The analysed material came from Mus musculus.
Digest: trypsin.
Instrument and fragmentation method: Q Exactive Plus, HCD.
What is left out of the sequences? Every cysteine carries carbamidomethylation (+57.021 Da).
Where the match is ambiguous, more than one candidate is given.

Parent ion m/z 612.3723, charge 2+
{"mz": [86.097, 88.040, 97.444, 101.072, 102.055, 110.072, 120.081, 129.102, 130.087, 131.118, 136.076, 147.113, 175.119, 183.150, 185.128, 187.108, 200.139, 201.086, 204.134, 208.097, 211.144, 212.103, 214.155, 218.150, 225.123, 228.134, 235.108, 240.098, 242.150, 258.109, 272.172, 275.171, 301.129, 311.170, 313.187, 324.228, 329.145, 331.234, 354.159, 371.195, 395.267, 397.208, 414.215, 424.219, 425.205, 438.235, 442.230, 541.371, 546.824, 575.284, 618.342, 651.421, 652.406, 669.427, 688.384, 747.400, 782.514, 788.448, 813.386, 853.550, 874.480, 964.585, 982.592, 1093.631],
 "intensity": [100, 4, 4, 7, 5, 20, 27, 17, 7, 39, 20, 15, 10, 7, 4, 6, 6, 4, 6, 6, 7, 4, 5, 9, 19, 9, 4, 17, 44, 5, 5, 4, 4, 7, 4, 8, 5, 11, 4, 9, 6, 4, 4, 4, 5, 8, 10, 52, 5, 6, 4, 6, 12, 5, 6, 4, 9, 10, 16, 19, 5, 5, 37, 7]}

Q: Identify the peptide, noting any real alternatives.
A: LQEALQPILAK, probability 0.99

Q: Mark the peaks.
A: y1 = 147.113; y2 = 218.150; y3 = 331.234; y5 = 541.371; y6 = 669.427; y7 = 782.514; y8 = 853.550; y9 = 982.592; b2 = 242.150; b3 = 371.195; b4 = 442.230; y1-H2O = 129.102; y1-NH3 = 130.087; y2-H2O = 200.139; y6-NH3 = 652.406; y9-H2O = 964.585; y10-NH3 = 1093.631; y10-H2O++ = 546.824; b2-NH3 = 225.123; b4-H2O = 424.219; b4-NH3 = 425.205; a2 = 214.155; int PI-CO = 183.150; int AL = 185.128; int EA = 201.086; int PI = 211.144; int QE-H2O = 240.098; int QE = 258.109; int ALQ = 313.187; int PIL = 324.228; int QEA = 329.145; int PILA = 395.267; imm(L/I) = 86.097; imm(Q) = 101.072; imm(E) = 102.055

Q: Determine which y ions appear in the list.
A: y1, y2, y3, y5, y6, y7, y8 and y9.

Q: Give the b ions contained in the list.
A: b2, b3 and b4.

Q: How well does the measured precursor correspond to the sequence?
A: Compared with the calculated m/z (612.3715), the error amounts to +1.2 ppm.